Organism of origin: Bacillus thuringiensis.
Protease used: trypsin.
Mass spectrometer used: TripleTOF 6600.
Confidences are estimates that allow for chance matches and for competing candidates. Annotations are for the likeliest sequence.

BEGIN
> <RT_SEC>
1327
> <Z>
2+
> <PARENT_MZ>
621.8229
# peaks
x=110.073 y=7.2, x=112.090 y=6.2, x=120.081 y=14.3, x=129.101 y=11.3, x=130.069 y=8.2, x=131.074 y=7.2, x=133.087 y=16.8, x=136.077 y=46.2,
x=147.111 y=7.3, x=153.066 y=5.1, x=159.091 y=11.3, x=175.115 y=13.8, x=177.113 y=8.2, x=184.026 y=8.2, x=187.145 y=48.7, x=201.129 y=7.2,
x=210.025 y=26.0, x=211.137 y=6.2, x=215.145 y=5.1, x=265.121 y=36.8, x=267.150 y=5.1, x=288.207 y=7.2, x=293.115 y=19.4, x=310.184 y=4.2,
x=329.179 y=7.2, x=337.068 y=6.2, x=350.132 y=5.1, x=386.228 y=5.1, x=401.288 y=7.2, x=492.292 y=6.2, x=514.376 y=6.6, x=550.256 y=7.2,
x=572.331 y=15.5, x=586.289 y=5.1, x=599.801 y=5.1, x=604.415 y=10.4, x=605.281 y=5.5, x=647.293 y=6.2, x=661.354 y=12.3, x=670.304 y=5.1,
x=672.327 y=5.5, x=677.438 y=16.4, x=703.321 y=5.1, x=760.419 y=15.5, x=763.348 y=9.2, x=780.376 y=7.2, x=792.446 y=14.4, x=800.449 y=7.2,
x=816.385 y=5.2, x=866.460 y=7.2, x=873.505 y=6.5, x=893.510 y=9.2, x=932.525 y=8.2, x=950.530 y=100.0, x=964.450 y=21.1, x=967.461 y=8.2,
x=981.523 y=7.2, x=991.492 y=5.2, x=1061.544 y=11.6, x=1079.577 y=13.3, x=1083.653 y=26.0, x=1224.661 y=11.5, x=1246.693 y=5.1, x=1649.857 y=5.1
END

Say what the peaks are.
136.08 [Imm-Y], 265.12 [a2], 288.21 [y2], 293.12 [b2], 350.13 [b3], 401.29 [y3], 514.38 [y4], 677.44 [y5], 792.45 [y6], 893.51 [y7], 932.53 [y8-H2O], 950.53 [y8], 1061.54 [y9-H2O], 1079.58 [y9]

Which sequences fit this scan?
YEGTDYLILR (secure, 99%)